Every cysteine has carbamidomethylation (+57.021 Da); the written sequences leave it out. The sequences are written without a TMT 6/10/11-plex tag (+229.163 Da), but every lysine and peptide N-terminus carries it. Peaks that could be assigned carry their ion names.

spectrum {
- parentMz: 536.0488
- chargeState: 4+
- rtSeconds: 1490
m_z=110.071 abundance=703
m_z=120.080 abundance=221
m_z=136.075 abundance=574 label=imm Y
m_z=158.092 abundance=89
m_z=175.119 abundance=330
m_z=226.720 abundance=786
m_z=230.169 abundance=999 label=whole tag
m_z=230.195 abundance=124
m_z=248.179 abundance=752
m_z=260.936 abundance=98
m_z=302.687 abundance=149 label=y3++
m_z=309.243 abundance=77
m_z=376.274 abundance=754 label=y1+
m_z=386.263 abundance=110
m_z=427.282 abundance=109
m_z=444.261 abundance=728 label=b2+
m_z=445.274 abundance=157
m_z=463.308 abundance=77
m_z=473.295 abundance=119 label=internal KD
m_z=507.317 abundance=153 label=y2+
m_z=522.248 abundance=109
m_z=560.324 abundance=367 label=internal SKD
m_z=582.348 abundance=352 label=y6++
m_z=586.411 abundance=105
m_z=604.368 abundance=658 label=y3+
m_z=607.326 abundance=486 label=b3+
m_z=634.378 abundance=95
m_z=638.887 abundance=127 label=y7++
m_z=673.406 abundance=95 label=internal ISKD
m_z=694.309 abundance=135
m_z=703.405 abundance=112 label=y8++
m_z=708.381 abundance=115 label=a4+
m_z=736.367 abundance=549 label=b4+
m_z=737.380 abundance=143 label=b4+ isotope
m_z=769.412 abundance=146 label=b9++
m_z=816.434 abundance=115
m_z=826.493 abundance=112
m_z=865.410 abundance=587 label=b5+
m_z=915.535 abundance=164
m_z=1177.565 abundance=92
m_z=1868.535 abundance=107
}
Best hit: VN(deam)YEEISKDPMK - 98%
Mods: deamidation on N2 | Elemental formula: C87[13C]12H160N17[15N]3O29S | Monoisotopic mass: 2140.1694 Da | Error: -1.6 ppm | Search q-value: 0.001

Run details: Sample origin: Arabidopsis thaliana. Sample details: material: whole seedlings. The enzyme used for digestion was trypsin. Setup: Q Exactive, HCD.